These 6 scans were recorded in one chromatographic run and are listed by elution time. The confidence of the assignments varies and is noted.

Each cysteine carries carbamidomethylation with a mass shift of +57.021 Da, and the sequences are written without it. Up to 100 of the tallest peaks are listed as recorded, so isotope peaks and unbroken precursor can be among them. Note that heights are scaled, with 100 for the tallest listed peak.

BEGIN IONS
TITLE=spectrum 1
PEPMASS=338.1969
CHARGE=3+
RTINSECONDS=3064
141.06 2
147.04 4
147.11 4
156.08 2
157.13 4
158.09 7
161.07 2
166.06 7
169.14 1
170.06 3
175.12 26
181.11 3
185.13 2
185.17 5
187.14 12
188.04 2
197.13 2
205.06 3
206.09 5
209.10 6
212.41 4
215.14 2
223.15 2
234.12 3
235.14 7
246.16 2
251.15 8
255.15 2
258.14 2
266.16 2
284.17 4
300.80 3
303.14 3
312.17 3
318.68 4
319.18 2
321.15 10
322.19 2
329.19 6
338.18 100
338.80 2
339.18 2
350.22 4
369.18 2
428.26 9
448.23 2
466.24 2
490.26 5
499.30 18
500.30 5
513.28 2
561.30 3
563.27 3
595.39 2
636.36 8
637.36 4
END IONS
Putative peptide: YVIHAVGPR with an M+1 precursor - 0.99
Theoretical neutral mass: 1010.5661 Da | Measured neutral mass: 1011.569 Da (M+1 peak)
Peak identities: 158.09 (y1-NH3), 175.12 (y1), 235.14 (a2), 255.15 (y2-NH3), 312.17 (y3-NH3), 318.68 (y6++), 319.18 (y6++ iso1), 322.19 (internal IHA), 329.19 (y3), 428.26 (y4), 499.30 (y5), 500.30 (y5 iso1), 513.28 (b4), 636.36 (y6), 637.36 (y6 iso1)

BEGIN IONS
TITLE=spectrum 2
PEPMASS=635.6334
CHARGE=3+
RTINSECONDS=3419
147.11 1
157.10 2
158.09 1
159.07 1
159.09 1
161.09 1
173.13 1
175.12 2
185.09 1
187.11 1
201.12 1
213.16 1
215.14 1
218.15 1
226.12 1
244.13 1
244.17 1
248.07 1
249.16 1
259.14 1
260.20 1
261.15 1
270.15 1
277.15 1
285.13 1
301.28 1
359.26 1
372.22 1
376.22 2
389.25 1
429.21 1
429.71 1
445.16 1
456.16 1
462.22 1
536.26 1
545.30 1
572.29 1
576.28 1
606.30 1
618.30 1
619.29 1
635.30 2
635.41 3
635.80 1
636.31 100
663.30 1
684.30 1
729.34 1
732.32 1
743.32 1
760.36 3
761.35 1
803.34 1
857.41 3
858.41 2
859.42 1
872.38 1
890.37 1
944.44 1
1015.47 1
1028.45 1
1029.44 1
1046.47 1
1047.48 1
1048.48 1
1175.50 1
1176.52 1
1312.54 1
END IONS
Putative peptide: GVSTVFHCASPPSNSNNK with an M+2 precursor - 0.99
Theoretical neutral mass: 1901.8690 Da | Protein's organism: Rattus norvegicus | Measured neutral mass: 1903.878 Da (M+2 peak)
Peak identities: 147.11 (y1), 157.10 (b2), 226.12 (b3-H2O), 244.13 (b3), 261.15 (y2), 429.21 (y8++), 429.71 (y8++ iso1), 445.16 (internal FHC), 456.16 (internal HCAS), 576.28 (y5), 663.30 (y6), 743.32 (y7-NH3), 760.36 (y7), 857.41 (y8), 858.41 (y8 iso1), 859.42 (y8 iso2), 944.44 (y9), 1015.47 (y10), 1028.45 (b10-H2O), 1029.44 (b10-H2O iso1), 1046.47 (b10), 1175.50 (y11), 1312.54 (y12)

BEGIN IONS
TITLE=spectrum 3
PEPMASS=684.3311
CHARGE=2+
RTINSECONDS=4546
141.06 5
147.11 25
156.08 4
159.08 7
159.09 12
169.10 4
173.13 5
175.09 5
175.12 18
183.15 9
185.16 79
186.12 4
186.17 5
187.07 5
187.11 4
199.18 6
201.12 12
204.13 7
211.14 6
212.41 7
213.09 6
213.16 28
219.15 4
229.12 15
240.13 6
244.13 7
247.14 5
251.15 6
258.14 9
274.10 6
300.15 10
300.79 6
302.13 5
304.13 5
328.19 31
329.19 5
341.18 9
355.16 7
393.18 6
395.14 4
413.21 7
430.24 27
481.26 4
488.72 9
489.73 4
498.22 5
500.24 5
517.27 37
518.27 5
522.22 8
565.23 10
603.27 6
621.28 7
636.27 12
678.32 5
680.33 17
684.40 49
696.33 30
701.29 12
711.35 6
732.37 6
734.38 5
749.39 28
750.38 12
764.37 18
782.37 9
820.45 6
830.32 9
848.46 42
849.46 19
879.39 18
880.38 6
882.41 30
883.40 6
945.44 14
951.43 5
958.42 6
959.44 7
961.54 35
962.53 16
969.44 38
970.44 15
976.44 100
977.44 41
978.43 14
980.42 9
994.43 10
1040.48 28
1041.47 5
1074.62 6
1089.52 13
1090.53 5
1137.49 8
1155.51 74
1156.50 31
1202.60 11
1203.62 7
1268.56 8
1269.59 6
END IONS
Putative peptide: VLDASW(ox)YSPGTR - 0.70
Measured neutral mass: 1366.648 Da
Peak identities: 159.09 (Imm-W), 175.12 (y1), 185.16 (a2), 186.17 (a2 iso1), 213.16 (b2), 274.10 (internal DAS), 300.15 (internal LDA), 328.19 (b3), 329.19 (b3 iso1), 413.21 (y4-NH3), 430.24 (y4), 500.24 (y5-NH3), 517.27 (y5), 518.27 (y5 iso1), 680.33 (y6), 882.41 (y7), 951.43 (y8-H2O), 969.44 (y8), 970.44 (y8 iso1), 1040.48 (y9), 1137.49 (y10-H2O), 1155.51 (y10), 1156.50 (y10 iso1)

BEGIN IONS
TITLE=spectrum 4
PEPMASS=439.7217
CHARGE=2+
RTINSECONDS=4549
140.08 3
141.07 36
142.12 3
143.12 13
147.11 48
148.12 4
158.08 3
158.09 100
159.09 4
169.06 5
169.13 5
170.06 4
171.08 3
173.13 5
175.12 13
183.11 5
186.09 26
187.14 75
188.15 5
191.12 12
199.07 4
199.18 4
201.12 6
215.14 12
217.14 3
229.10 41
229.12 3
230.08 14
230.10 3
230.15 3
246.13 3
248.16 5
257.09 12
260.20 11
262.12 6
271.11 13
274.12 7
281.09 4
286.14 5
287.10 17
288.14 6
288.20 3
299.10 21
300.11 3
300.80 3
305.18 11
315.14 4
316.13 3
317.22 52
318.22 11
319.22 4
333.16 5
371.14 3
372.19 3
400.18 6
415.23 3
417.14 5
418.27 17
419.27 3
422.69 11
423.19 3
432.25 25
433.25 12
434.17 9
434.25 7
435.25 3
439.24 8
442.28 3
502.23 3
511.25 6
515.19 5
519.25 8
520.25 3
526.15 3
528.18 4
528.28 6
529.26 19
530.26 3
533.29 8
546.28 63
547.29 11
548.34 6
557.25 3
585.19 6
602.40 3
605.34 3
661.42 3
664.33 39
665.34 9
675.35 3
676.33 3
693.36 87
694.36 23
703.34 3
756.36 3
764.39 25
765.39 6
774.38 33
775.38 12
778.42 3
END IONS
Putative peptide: NAFNDGLK - 0.99
Theoretical neutral mass: 877.4294 Da | Measured neutral mass: 877.429 Da | Specificity: one end was not made by the enzyme
Peak identities: 147.11 (y1), 148.12 (y1 iso1), 158.09 (a2), 159.09 (a2 iso1), 169.06 (b2-NH3), 186.09 (b2), 230.08 (internal ND), 260.20 (y2), 262.12 (internal FN), 286.14 (internal DGL), 287.10 (internal NDG), 315.14 (b3-H2O), 316.13 (b3-NH3), 317.22 (y3), 318.22 (y3 iso1), 319.22 (y3 iso2), 333.16 (b3), 400.18 (internal NDGL), 432.25 (y4), 433.25 (y4 iso1), 434.17 (internal FNDG), 528.28 (y5-H2O), 529.26 (y5-NH3), 530.26 (y5-NH3 iso1), 546.28 (y5), 547.29 (y5 iso1), 675.35 (y6-H2O), 676.33 (y6-NH3), 693.36 (y6), 694.36 (y6 iso1), 764.39 (y7)

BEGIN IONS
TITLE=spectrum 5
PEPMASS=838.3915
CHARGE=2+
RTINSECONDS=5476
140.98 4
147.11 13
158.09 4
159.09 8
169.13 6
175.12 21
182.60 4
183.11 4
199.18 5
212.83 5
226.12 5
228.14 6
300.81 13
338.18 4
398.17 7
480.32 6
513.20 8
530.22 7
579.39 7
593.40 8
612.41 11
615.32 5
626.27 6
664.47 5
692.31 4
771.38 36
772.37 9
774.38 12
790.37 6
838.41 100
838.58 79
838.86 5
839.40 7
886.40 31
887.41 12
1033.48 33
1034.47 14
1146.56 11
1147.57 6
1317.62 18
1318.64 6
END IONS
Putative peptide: DDKGNLFN(deam)SQAFYR - 0.98
Theoretical neutral mass: 1674.7638 Da | Protein's organism: Rattus norvegicus | Measured neutral mass: 1674.768 Da
Peak identities: 158.09 (y1-NH3), 175.12 (y1), 228.14 (internal NL), 338.18 (y2), 398.17 (b4-H2O), 513.20 (b5-NH3), 530.22 (b5), 771.38 (y6), 790.37 (b7), 886.40 (y7), 887.41 (y7 iso1), 1033.48 (y8), 1146.56 (y9), 1147.57 (y9 iso1), 1317.62 (y11)

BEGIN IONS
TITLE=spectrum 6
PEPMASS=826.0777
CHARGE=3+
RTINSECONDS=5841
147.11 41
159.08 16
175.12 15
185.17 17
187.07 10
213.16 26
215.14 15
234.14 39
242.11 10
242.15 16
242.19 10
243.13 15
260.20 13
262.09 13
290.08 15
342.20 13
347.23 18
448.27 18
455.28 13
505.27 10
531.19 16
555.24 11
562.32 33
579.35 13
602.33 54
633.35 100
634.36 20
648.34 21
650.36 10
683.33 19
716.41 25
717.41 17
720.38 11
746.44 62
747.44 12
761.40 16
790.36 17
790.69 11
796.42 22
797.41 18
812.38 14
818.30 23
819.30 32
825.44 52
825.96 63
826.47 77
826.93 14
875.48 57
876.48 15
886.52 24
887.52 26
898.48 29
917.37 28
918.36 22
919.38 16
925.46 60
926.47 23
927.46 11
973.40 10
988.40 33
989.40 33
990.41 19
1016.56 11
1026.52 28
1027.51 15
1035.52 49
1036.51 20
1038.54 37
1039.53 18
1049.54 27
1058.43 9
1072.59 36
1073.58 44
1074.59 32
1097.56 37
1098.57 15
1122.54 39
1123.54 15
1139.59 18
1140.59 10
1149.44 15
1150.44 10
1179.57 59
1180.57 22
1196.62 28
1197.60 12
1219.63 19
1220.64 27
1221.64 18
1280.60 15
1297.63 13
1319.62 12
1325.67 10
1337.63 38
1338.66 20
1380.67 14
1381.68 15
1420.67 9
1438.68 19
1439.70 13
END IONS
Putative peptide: IKED(-h2o)GTGIELTGTGSCEIANTLSK - 0.45 or IKEDGT(-h2o)GIELTGTGSCEIANTLSK - 0.25 or IKE(-h2o)DGTGIELTGTGSCEIANTLSK - 0.15
Positional isomers that this scan does not fully resolve.
Measured neutral mass: 2475.211 Da
Peak identities under the best match: 147.11 (y1), 159.08 (internal GT), 215.14 (internal LT), 234.14 (y2), 242.19 (b2), 243.13 (internal IE), 262.09 (internal CE-CO), 290.08 (internal CE), 347.23 (y3), 448.27 (y4), 562.32 (y5), 633.35 (y6), 634.36 (y6 iso1), 683.33 (b7), 746.44 (y7), 747.44 (y7 iso1), 796.42 (b8), 875.48 (y8), 876.48 (y8 iso1), 925.46 (b9), 926.47 (b9 iso1), 1035.52 (y9), 1038.54 (b10), 1122.54 (y10), 1123.54 (y10 iso1), 1139.59 (b11), 1140.59 (b11 iso1), 1179.57 (y11), 1180.57 (y11 iso1), 1196.62 (b12), 1280.60 (y12), 1319.62 (y13-H2O), 1337.63 (y13), 1420.67 (y14-H2O), 1438.68 (y14), 1439.70 (y14 iso1)

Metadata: The material is from Rattus norvegicus. Digestion: trypsin. Fragmentation was carried out by HCD, with Q Exactive as the instrument.